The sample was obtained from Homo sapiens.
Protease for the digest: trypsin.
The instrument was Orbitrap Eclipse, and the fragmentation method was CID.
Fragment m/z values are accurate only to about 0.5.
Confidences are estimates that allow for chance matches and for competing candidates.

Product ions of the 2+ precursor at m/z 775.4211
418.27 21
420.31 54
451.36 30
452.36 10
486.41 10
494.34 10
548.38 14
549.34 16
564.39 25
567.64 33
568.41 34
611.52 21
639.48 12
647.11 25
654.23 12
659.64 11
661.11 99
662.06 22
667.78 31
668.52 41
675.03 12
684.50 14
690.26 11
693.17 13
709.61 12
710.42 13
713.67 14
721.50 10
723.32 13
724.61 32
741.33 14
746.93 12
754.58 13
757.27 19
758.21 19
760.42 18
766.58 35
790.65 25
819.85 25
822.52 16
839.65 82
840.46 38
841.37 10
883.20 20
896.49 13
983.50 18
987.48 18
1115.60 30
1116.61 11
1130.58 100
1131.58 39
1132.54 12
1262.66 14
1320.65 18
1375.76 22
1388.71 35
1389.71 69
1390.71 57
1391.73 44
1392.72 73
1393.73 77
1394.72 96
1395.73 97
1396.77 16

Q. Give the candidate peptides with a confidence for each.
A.
1. [TMTpro]-DFSSVFQFLR (confidence 99%)

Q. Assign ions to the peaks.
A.
418.27 y3-NH3
420.31 b1
549.34 b2-H2O
654.23 b3
710.42 y5
723.32 b4-H2O
741.33 b4
766.58 prec-H2O^2+
822.52 b5-H2O
896.49 y7
983.50 y8
987.48 b6
1115.60 b7
1116.61 b7 M+1
1130.58 y9
1131.58 y9 M+1
1262.66 b8
1375.76 b9

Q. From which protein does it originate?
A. 3-hydroxyisobutyrate dehydrogenase, mitochondrial (HIBADH, P31937), residues 322 to 331.

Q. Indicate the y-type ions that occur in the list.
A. y5, y7, y8 and y9.

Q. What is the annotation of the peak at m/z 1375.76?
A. m/z 1375.76 corresponds to b9, i.e. the first 9 residues (DFSSVFQFL), charge 1+.